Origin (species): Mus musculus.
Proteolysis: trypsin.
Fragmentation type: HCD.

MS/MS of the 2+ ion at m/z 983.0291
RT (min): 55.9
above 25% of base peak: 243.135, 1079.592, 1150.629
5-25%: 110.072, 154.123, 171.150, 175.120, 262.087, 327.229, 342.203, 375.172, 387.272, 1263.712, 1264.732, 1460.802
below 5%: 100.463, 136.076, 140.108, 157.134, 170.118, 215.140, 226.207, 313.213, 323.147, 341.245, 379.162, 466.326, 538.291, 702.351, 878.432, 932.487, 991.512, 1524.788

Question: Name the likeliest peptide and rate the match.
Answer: IEVVNM[Oxidation]LAPYAVFDIVR
Confidence: 99%
Alternative assignments: none close

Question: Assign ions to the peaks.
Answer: y1 (175.120), y3 (387.272), y9 (1079.592), y10 (1150.629), y11 (1263.712), y13 (1524.788), b2 (243.135), b3 (342.203), b6 (702.351), y13-CH4SO (1460.802), b5-NH3 (538.291), a2 (215.140), internal-NM[Oxidation] (262.087), internal-NM[Oxidation]L (375.172), imm Y (136.076)

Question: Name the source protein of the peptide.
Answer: Erlin-1 (Erlin1, Q91X78), residues 91 to 107.

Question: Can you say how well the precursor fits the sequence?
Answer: The theoretical value, m/z 983.0293, yields a relative error of -0.2 ppm.